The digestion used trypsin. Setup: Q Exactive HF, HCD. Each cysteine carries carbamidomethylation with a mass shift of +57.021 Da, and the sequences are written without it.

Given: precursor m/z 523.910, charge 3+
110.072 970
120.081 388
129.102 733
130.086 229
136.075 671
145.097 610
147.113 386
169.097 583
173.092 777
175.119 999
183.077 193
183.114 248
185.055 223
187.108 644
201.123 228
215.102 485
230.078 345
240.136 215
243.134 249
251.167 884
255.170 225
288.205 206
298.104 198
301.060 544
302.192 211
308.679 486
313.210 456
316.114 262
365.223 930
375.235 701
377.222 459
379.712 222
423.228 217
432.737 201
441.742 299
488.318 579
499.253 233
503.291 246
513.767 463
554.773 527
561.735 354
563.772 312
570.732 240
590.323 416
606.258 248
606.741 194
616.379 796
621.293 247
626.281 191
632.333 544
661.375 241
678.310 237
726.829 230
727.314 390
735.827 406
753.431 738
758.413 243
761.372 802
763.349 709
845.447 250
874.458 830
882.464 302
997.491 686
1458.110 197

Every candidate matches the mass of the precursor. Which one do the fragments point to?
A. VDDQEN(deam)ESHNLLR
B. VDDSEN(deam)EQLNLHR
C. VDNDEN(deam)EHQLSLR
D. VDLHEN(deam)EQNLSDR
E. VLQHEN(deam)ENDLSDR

The peptide is VDNDEN(deam)EHQLSLR (C). Matched b and y ions by option: 5 for A, 4 for B, 16 for C, 4 for D and 2 for E.

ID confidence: high
Labelled peaks:
* 175.119 = y1
* 288.205 = y2
* 375.235 = y3
* 488.318 = y4
* 616.379 = y5
* 753.431 = y6
* 377.222 = y6++
* 882.464 = y7
* 441.742 = y7++
* 997.491 = y8
* 499.253 = y8++
* 563.772 = y9++
* 621.293 = y10++
* 678.310 = y11++
* 735.827 = y12++
* 215.102 = b2
* 432.737 = y7-H2O++
* 554.773 = y9-H2O++
* 726.829 = y12-H2O++
* 727.314 = y12-NH3++
* 187.108 = a2
* 110.072 = imm. H